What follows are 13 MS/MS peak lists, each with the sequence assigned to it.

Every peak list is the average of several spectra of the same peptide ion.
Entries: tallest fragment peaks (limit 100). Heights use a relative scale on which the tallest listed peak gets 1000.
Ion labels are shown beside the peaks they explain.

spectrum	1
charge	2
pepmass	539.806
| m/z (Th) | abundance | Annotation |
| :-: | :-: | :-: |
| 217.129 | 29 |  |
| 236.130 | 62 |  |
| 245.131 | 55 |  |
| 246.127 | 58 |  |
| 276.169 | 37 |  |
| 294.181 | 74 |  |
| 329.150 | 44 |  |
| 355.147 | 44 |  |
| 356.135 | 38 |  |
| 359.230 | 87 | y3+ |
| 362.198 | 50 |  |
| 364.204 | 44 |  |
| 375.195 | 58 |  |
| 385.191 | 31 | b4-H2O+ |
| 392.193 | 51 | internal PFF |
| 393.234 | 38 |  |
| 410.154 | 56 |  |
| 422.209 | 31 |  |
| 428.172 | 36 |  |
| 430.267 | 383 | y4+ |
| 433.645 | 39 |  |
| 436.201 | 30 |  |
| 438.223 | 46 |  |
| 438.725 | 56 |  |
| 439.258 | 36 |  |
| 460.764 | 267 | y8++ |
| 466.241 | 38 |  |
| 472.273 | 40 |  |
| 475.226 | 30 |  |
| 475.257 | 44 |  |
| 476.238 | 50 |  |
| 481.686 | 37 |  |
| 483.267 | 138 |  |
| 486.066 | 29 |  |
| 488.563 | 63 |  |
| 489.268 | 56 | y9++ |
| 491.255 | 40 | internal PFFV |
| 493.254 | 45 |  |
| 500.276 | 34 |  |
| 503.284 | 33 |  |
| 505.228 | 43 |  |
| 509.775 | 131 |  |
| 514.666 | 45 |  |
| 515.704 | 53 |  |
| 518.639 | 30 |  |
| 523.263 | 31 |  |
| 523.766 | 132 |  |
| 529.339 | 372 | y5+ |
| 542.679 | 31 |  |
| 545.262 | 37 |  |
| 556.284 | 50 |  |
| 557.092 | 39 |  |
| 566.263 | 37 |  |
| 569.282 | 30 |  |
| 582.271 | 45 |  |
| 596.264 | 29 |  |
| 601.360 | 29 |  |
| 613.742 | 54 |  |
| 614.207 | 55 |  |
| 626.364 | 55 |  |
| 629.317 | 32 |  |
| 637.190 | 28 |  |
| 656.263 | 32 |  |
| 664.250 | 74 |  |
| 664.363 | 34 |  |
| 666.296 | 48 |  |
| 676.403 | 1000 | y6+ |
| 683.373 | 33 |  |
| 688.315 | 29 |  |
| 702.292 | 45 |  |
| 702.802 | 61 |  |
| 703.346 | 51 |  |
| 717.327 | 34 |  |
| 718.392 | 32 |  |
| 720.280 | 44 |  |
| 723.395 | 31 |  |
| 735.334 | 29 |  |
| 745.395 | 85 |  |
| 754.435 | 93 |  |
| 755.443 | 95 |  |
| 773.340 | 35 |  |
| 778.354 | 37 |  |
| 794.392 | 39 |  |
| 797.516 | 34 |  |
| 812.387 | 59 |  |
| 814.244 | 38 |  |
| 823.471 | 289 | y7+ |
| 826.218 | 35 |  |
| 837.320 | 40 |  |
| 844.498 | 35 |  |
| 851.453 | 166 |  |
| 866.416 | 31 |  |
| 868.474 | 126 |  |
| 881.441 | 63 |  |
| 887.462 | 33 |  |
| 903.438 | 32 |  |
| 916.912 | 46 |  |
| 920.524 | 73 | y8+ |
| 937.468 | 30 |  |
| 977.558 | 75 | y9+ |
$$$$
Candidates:
#1 TGPFFVAAIR, 0.99
PTMs: none
Formula: C52H79N13O12
Order taken from the database: A8-R10

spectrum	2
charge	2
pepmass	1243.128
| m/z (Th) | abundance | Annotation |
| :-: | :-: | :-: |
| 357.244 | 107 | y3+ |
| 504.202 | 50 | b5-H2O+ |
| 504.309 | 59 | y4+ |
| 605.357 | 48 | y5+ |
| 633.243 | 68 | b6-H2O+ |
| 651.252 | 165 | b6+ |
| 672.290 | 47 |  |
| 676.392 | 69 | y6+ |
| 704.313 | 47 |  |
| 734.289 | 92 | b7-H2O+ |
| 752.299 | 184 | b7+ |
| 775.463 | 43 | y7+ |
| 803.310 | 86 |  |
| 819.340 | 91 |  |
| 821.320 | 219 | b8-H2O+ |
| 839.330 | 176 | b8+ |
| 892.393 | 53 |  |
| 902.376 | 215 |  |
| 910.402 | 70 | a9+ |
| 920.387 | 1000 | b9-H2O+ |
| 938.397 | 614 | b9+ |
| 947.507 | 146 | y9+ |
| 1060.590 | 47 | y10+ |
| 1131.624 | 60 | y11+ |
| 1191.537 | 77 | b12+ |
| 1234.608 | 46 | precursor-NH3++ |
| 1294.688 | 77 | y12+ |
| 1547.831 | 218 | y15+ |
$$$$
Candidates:
#1 TDASFETSVPGVYAIGDVATFPLK, 0.99
PTMs: none
Formula: C114H173N25O37
Order taken from the database: T1-E6, P10-V12, G16-D17, P22-K24

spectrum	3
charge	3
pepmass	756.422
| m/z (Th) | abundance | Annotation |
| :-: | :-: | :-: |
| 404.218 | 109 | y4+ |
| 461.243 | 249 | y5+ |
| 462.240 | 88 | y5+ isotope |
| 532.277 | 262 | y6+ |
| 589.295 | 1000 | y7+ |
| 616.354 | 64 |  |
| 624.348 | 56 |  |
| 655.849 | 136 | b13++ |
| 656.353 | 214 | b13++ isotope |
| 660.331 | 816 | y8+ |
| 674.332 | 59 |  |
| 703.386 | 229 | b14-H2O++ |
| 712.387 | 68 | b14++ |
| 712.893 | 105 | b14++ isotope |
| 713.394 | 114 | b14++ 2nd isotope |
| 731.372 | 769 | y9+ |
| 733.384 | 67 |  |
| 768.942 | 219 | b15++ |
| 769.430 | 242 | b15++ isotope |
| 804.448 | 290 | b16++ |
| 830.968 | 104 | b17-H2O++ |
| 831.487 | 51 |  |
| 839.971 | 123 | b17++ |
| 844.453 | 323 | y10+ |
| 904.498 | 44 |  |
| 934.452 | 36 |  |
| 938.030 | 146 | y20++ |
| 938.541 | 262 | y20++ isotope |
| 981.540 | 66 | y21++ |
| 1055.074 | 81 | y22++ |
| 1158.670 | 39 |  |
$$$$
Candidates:
#1 SAFSPLSLHVALSLLAAGAGGATR, 0.90
PTMs: none
Formula: C101H167N29O30
Order taken from the database: S1-A2, P5-S13, G21-R24

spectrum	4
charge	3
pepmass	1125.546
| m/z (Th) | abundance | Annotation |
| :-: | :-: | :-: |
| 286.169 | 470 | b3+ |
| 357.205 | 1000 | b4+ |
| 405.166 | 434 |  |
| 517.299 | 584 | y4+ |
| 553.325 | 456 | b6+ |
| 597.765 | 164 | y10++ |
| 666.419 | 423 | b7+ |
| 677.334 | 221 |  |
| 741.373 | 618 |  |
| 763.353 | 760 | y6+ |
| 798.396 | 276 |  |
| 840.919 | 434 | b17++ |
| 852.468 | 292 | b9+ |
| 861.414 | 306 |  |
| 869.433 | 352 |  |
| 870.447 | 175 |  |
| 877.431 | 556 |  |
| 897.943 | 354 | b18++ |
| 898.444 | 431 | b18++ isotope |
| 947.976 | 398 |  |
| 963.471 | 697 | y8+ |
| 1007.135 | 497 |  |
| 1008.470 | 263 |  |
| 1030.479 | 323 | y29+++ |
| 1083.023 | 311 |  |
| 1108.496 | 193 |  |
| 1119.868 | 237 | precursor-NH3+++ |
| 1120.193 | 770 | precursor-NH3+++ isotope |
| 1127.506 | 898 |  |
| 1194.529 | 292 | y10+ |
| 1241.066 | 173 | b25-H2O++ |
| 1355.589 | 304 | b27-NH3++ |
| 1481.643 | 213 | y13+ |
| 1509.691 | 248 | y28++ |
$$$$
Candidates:
#1 TLAAPVIADSHFGLSEANVESAC[+57.0215]ASLDMEQLK, 0.90
PTMs: carbamidomethylation on C23
Formula: C144H232N38O51S2
Order taken from the database: T1-A3, P5-V6, A8-D9, S10-A17, E20-A22, C23-A24, S25-L26, D27-M28, E29-K32

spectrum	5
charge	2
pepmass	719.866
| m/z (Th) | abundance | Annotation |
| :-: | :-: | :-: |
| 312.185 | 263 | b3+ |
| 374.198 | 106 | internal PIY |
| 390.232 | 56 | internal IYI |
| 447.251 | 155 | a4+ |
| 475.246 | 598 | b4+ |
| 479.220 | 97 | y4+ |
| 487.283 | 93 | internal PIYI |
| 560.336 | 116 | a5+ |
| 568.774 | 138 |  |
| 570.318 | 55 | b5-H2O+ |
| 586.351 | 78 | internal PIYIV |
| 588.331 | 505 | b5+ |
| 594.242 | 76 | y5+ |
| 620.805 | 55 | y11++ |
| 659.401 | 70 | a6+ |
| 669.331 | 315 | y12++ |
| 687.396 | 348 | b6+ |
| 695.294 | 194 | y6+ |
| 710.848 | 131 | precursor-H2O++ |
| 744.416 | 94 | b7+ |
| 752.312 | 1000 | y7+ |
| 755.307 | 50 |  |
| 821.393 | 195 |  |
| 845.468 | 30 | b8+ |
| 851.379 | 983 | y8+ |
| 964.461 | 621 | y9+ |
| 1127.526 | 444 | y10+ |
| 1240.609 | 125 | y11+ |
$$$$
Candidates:
#1 TPIYIVGTDC[+57.0215]TAK, 0.99
PTMs: carbamidomethylation on C10
Formula: C63H103N15O21S
Order taken from the database: C10-K13

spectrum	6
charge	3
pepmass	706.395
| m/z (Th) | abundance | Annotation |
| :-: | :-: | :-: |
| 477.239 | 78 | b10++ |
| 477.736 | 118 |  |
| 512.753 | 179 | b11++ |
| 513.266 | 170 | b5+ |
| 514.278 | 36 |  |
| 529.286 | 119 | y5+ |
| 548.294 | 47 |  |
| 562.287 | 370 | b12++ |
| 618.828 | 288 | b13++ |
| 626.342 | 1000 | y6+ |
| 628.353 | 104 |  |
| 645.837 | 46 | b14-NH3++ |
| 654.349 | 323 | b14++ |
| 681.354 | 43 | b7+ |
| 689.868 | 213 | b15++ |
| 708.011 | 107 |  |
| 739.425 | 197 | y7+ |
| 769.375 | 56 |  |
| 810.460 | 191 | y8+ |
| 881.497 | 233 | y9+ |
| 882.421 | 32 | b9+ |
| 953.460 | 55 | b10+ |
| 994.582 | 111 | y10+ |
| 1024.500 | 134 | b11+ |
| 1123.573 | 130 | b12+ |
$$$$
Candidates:
#1 RDGLAPASNAAVLAALPPPTSK, 0.99
PTMs: none
Formula: C93H157N27O29
Order taken from the database: R1-A5, P6-A7, S8-N9, P18-K22

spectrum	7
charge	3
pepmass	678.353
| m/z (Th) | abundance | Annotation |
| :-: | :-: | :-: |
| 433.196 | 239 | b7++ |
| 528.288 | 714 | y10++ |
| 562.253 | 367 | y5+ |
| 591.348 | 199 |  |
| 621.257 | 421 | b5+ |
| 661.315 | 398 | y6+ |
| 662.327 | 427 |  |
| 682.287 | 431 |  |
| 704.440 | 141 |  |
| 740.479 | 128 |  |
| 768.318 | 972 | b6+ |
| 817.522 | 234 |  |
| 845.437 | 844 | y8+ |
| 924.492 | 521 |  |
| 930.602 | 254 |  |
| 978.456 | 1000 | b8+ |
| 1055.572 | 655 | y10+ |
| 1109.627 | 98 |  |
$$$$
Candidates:
#1 REYGDFPLPIALVENSGR, 0.90
PTMs: none
Formula: C91H141N25O28
Order taken from the database: R1-D5, P9-I10, A11-L12, E14-R18

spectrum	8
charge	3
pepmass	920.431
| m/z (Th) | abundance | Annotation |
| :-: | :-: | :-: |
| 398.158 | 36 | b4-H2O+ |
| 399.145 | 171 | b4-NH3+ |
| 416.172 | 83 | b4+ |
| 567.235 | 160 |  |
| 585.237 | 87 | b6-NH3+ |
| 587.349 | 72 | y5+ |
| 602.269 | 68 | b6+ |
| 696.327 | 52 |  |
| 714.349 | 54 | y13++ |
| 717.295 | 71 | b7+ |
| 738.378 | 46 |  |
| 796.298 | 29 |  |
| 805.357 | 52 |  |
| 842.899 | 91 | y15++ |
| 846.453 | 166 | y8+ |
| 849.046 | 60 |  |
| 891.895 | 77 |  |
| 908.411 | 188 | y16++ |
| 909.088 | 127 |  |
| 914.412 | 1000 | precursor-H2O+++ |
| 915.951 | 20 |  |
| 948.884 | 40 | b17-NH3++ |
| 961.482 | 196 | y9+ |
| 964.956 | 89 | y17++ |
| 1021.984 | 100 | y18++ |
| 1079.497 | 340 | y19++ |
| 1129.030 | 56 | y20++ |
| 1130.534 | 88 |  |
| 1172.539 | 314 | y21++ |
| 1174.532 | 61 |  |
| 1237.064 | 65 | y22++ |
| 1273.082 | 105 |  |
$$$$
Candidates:
#1 QSAESVDNIMQESHELDGTTVVVDR, 0.99
PTMs: none
Formula: C112H183N33O46S
Order taken from the database: Q1-A3, Q11-E12, S13-L16, G18-T20, V21-R25

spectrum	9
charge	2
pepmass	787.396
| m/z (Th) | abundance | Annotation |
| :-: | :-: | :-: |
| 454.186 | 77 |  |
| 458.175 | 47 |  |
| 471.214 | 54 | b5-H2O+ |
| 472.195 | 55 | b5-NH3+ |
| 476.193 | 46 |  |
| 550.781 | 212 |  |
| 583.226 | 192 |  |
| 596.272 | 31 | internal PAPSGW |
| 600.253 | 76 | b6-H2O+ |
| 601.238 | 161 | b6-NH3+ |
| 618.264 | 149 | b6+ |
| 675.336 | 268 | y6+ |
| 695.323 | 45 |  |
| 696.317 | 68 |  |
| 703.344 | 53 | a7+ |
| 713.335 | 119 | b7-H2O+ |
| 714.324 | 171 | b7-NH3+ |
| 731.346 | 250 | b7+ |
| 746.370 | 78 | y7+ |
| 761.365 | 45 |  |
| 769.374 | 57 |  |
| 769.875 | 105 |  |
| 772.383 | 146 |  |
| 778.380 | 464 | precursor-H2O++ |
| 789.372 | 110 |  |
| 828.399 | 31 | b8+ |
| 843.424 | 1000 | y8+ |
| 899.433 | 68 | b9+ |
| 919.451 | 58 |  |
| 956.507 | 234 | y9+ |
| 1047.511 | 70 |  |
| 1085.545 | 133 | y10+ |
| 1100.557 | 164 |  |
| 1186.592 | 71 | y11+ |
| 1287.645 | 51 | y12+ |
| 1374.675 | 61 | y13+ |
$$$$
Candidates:
#1 QASTTELPAPSGWTK, 0.99
PTMs: none
Formula: C69H108N18O24
Order taken from the database: Q1-A2, P10-K15

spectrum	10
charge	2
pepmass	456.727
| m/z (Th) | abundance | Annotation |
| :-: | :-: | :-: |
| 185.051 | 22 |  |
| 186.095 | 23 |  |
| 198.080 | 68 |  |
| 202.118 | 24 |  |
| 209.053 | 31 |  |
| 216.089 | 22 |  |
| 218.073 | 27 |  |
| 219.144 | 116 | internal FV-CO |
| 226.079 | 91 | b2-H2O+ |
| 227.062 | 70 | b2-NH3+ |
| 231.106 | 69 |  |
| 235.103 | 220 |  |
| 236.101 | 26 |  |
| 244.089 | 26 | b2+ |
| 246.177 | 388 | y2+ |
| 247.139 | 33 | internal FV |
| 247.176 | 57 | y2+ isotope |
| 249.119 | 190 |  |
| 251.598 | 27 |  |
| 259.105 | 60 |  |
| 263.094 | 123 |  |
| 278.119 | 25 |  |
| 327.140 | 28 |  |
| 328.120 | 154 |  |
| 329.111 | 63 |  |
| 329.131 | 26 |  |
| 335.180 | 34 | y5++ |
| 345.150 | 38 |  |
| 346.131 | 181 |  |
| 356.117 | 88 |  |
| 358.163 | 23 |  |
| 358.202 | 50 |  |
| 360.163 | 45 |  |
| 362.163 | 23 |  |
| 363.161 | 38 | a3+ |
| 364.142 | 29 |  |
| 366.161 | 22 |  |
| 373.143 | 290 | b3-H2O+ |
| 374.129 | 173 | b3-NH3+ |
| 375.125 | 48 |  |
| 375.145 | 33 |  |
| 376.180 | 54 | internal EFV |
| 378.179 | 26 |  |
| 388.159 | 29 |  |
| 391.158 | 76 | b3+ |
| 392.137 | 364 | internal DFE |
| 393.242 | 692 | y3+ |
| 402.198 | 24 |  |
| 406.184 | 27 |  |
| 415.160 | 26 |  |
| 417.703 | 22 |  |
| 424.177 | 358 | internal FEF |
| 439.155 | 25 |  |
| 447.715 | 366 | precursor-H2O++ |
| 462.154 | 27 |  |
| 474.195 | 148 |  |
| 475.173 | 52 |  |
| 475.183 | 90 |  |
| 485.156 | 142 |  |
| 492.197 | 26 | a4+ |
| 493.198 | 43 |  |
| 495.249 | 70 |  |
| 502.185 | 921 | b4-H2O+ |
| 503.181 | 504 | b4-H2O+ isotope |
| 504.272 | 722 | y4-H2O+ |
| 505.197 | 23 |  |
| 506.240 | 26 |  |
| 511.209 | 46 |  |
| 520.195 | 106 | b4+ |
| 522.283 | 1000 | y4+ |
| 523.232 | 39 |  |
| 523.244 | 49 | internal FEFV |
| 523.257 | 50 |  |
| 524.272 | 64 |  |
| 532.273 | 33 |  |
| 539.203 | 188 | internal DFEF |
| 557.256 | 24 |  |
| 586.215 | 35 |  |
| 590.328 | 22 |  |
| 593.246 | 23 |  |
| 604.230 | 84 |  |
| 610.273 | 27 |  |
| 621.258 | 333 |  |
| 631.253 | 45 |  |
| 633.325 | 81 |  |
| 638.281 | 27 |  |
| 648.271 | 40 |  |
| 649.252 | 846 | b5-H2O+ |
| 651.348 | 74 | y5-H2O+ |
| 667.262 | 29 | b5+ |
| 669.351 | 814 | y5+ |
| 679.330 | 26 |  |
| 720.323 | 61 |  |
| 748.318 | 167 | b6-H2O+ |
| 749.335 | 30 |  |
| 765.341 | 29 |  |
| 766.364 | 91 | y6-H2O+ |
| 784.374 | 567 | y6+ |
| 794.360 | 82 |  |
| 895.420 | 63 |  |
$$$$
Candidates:
#1 QDFEFVK, 0.99
PTMs: none
Formula: C43H61N9O13
Order taken from the database: V6-K7

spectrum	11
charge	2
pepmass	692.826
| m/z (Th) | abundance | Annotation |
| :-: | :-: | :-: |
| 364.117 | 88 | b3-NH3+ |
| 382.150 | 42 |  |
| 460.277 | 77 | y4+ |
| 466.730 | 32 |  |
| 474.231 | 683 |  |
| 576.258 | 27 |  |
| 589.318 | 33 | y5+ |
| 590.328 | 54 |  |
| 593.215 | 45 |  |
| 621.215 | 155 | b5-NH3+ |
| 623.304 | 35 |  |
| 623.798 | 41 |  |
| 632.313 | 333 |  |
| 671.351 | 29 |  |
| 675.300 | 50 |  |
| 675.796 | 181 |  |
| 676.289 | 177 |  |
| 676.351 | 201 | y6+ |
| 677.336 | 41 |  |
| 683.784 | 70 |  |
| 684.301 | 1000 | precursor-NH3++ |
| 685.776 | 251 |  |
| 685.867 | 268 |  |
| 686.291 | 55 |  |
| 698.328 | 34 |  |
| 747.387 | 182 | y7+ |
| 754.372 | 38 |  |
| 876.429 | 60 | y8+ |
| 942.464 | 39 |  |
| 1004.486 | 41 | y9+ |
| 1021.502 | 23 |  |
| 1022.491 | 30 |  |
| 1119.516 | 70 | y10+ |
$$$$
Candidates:
#1 QHDQEASEATIR, 0.99
PTMs: none
Formula: C55H89N19O23
From protein: Acyclic sesquiterpene synthase (TPS1, Q84ZW8)
Position in protein: 64-75
Order taken from the database: Q1-H2, A9-R12

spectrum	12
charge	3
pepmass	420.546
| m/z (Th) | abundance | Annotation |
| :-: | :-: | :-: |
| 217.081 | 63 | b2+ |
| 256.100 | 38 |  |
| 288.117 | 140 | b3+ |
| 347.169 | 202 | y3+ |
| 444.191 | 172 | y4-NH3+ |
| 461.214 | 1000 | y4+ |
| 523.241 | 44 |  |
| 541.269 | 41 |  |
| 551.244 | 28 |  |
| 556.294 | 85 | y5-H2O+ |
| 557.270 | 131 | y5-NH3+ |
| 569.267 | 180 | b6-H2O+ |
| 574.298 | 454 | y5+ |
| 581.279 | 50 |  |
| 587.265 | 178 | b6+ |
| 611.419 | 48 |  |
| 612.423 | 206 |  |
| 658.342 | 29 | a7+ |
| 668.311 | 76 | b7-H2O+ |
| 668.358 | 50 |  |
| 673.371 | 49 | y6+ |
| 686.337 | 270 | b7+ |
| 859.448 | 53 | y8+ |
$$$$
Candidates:
#1 SEALGEVLNGDR, 0.99
PTMs: none
Formula: C51H86N16O21
Order taken from the database: S1-E2, G5-E6, G10-R12

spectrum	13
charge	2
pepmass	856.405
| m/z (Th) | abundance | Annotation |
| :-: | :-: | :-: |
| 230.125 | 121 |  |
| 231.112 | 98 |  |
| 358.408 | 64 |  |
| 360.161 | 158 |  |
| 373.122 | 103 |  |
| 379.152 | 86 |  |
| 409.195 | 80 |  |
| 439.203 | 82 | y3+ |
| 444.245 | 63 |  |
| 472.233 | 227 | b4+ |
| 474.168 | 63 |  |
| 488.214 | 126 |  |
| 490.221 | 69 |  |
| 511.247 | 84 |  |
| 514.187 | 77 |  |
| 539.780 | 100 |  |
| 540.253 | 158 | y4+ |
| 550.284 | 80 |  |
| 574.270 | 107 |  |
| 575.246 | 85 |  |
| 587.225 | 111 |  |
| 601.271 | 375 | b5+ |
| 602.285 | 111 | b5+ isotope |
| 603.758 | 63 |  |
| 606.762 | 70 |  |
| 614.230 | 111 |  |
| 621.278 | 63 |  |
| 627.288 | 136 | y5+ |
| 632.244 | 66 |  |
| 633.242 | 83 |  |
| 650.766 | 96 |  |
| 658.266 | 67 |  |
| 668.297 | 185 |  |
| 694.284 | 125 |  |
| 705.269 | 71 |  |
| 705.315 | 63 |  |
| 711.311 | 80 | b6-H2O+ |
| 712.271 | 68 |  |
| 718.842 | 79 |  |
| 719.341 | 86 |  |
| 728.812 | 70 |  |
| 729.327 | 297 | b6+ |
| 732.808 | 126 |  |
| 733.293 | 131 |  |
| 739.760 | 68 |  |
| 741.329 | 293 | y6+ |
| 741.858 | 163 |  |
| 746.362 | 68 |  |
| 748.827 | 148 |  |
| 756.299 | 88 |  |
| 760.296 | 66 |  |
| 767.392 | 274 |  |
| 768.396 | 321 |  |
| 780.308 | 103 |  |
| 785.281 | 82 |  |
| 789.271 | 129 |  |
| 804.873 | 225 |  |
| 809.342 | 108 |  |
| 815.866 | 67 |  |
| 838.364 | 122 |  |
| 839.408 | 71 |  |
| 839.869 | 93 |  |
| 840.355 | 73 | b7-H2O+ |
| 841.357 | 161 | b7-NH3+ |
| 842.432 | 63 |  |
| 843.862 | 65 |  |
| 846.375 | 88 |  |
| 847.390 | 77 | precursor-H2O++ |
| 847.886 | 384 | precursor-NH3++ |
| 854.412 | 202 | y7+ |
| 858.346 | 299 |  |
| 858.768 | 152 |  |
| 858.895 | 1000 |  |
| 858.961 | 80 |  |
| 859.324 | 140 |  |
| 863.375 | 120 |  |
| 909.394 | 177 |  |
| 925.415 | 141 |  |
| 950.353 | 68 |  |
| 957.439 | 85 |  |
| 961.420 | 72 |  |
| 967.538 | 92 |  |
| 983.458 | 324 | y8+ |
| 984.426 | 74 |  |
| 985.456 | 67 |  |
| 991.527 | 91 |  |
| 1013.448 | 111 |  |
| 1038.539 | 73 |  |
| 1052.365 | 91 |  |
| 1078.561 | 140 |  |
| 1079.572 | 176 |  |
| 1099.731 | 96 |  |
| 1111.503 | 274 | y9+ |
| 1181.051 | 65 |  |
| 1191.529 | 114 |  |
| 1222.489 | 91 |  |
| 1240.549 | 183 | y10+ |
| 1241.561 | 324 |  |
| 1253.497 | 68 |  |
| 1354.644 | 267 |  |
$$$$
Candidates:
#1 TQELEQELNSTYEK, 0.99
PTMs: none
Formula: C72H114N18O30
Order taken from the database: T1-L4, Y12-K14

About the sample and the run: The analysed material came from Zea mays. The peptide ions were fragmented by CID.